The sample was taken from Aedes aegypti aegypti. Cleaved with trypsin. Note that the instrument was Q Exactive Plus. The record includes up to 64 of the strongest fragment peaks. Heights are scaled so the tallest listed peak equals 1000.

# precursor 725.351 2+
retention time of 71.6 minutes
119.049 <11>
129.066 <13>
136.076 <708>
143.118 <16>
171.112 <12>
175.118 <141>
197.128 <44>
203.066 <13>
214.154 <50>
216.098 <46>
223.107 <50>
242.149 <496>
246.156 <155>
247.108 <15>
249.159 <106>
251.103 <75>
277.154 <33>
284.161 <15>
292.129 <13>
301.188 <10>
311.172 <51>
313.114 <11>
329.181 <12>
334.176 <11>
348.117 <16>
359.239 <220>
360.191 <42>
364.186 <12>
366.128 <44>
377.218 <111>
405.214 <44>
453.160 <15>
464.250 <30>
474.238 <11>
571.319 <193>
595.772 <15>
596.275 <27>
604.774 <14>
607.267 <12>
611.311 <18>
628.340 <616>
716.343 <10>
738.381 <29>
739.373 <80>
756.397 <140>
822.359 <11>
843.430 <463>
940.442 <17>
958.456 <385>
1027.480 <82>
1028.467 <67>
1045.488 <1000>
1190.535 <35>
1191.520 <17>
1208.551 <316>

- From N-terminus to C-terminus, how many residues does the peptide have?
  Residues: 14.

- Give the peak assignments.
  y1 +R 175.118, y2 +A 246.156, y3 +I 359.239, y5 +PD 571.319, y6 +G 628.340, y7 +Q 756.397, y8 +S 843.430, y9 +D 958.456, y10 +S 1045.488, y11 +Y 1208.551, y11^2 604.774, b2 +AG 129.066, b3 +L 242.149, b4 +Y 405.214, b6 +SD 607.267, b8 +SQ 822.359, y6-NH3 611.311, y7-H2O 738.381, y7-NH3 739.373, y9-H2O 940.442, y10-H2O 1027.480, y10-NH3 1028.467, y11-H2O 1190.535, y11-NH3 1191.520, y11-H2O^2 595.772, b5-H2O 474.238, a3 214.154, a4 377.218, p-H2O^2 716.343, int(GL-CO) 143.118, int(GL) 171.112, int(SD) 203.066, int(SQ) 216.098, int(YS-CO) 223.107, int(LY-CO) 249.159, int(YS) 251.103, int(LY) 277.154, int(GLY) 334.176, int(YSD-H2O) 348.117, int(LYS) 364.186, int(YSD) 366.128, int(YSDS) 453.160, imm Y 136.076

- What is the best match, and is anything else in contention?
  1) AGLYSDSQGPDIAR (almost certain)

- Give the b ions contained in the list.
  b2, b3, b4, b6 and b8.

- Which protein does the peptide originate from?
  Uncharacterized protein (5578352, A0A1S4F4X2), residues 197 to 210; it is shared, with other genes numbering 1.